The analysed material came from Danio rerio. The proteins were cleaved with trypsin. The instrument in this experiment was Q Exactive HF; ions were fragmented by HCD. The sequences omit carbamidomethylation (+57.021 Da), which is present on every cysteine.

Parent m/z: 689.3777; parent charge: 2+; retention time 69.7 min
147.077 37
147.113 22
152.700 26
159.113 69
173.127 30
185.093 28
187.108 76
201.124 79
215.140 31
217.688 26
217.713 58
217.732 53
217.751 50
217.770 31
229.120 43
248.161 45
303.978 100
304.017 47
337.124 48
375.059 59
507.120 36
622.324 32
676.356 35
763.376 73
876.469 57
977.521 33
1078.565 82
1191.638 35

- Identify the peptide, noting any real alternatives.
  {"SVLTTLSGEELTK": 0.99}

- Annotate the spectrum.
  {"y1": 147.113, "a2": 159.113, "b2": 187.108, "y2": 248.161, "y6": 676.356, "y8": 876.469, "y9": 977.521, "y10": 1078.565, "y11": 1191.638}